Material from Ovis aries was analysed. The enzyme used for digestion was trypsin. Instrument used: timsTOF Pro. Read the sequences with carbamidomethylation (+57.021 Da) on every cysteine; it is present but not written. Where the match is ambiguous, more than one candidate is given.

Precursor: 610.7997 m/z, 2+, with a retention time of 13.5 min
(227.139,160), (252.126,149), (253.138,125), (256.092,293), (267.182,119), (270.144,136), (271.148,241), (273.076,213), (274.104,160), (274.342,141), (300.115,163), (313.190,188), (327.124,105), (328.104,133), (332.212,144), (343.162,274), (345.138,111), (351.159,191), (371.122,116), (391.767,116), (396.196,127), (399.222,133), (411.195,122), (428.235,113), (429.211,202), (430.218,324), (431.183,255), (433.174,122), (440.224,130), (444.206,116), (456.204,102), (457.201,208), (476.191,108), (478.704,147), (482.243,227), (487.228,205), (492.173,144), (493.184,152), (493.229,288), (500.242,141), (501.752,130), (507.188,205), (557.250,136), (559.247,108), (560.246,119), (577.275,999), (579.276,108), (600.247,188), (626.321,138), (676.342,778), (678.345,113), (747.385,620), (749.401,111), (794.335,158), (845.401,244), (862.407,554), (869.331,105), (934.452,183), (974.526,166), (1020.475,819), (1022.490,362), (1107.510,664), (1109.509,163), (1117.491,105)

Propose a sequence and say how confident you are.
LSSADAVMNNAK, very high, 99%

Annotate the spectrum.
577.275 -> y5, 676.342 -> y6, 747.385 -> y7, 862.407 -> y8, 1020.475 -> y10, 1107.510 -> y11, 429.211 -> y4-NH3, 560.246 -> y5-NH3, 270.144 -> b3-H2O, 456.204 -> b5-H2O, 256.092 -> internal-SAD-H2O, 274.104 -> internal-SAD, 345.138 -> internal-SADA